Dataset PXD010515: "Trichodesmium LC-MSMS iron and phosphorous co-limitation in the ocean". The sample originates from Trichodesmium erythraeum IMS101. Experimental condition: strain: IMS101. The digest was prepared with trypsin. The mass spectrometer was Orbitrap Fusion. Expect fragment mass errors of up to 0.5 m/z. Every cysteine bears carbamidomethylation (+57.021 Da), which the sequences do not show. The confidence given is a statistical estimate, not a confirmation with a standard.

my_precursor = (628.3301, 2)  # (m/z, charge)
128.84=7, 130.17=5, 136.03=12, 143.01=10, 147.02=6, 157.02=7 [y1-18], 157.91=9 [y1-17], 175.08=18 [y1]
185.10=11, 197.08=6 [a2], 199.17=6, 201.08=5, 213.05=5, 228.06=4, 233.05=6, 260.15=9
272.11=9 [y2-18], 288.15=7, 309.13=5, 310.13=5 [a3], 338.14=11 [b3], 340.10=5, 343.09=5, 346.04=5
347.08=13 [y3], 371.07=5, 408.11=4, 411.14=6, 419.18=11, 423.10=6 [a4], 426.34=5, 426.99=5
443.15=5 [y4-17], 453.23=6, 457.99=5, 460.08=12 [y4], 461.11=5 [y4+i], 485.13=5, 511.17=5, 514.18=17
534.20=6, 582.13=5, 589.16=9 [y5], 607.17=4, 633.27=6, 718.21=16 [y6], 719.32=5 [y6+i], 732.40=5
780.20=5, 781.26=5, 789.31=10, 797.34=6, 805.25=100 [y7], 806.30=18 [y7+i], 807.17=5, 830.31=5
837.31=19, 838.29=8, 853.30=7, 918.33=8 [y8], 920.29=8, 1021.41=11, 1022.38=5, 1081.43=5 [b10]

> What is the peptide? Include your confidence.
* [Gln->pyro-Glu]-QLLISEELGDR (prob. 0.99)

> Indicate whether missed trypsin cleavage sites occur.
Missed sites: 0.